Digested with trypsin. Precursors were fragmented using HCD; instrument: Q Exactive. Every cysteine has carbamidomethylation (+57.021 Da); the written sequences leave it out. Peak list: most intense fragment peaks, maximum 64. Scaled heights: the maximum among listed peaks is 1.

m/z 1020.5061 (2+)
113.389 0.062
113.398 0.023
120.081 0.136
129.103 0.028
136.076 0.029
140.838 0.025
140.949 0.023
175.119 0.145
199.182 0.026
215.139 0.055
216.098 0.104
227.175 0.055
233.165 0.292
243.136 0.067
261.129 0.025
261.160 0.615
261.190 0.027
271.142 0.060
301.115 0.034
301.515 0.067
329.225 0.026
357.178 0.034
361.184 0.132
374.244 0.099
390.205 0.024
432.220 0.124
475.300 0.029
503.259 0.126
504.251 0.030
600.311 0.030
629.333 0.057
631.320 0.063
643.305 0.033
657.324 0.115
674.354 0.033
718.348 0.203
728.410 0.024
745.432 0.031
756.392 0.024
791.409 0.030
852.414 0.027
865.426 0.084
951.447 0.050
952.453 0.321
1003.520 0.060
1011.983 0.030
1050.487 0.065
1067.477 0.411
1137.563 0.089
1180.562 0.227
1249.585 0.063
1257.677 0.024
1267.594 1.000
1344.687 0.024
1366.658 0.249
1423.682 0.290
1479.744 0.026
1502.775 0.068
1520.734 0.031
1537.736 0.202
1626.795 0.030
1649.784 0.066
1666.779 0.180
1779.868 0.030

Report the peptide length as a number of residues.
19 residues long.

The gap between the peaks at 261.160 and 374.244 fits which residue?
The gap amounts to 113.084; the matching residue is leucine or isoleucine (L/I) at residue mass 113.084.

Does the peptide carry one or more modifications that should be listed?
No modifications to list.

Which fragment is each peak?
{"imm F": 120.081, "y1": 175.119, "internal LI-28": 199.182, "internal IE-28": 215.139, "internal SQ": 216.098, "internal LI": 227.175, "a2": 233.165, "internal IE": 243.136, "b2": 261.160, "internal NGV": 271.142, "internal ENG": 301.115, "internal IEN": 357.178, "y3": 361.184, "b3": 374.244, "y4": 432.220, "y5": 503.259, "b5-17": 600.311, "y6": 631.320, "b6-17": 657.324, "b6": 674.354, "y7": 718.348, "b7-17": 756.392, "y8": 865.426, "y9": 952.453, "precursor-17(2+)": 1011.983, "y10": 1067.477, "y11": 1180.562, "y12-18": 1249.585, "y12": 1267.594, "y13": 1366.658, "y14": 1423.682, "b14-17": 1520.734, "y16": 1666.779, "y17": 1779.868}

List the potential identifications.
- FLIENGVSLDSFSQAAGER (confident)